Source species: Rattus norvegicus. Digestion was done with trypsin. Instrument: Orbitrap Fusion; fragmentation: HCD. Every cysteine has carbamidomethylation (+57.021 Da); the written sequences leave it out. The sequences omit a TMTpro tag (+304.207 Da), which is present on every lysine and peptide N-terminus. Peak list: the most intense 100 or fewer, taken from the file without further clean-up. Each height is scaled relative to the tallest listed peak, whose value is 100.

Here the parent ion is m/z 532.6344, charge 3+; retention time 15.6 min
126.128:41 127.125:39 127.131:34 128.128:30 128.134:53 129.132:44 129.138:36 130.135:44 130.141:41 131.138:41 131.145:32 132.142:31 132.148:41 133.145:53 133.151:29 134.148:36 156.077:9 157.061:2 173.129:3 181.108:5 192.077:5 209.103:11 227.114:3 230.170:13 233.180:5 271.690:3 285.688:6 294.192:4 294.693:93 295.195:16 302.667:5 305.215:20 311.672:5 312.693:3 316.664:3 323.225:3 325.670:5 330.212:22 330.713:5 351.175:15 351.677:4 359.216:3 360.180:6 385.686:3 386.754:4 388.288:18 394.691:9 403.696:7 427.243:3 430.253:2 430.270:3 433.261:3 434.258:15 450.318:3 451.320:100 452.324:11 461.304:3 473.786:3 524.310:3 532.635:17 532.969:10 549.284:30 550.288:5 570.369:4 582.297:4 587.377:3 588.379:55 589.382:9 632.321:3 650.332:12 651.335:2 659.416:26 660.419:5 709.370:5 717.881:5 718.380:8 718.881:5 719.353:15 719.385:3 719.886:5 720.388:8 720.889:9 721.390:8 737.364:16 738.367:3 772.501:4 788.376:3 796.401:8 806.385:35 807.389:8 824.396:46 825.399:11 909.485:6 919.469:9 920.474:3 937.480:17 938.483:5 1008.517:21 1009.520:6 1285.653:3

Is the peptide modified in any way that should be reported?
The answer is no.

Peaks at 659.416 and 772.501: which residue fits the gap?
The gap is 113.085, which matches leucine or isoleucine (L/I), residue mass 113.084.

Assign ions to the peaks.
451.320 y1, 588.379 y2, 294.693 y2²⁺, 659.416 y3, 330.212 y3²⁺, 772.501 y4, 386.754 y4²⁺, 430.270 y5²⁺, 473.786 y6²⁺, 524.310 y7²⁺, 434.258 b1, 549.284 b2, 650.332 b3, 737.364 b4, 824.396 b5, 937.480 b6, 1008.517 b7, 570.369 y2-H2O, 632.321 b3-H2O, 719.353 b4-H2O, 806.385 b5-H2O, 919.469 b6-H2O, 709.370 a4, 796.401 a5, 909.485 a6, 532.635 prec³⁺, 181.108 internal AH-CO, 209.103 internal AH, 305.215 cleaved tag, 126.128 reporter, 127.125 reporter, 127.131 reporter, 128.128 reporter, 128.134 reporter, 129.132 reporter, 129.138 reporter, 130.135 reporter, 130.141 reporter, 131.138 reporter, 131.145 reporter, 132.142 reporter, 132.148 reporter, 133.145 reporter, 133.151 reporter, 134.148 reporter, 295.195 y2²⁺ isotope, 330.713 y3²⁺ isotope, 452.324 y1 isotope, 532.969 prec³⁺ isotope, 550.288 b2 isotope, 589.382 y2 isotope, 651.335 b3 isotope, 660.419 y3 isotope, 738.367 b4 isotope, 807.389 b5-H2O isotope, 825.399 b5 isotope, 920.474 b6-H2O isotope, 938.483 b6 isotope, 1009.520 b7 isotope

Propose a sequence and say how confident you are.
EDTSSLAHK (very strong)

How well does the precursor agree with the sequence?
m/z (calc) = 532.6343; error = +0.1 ppm.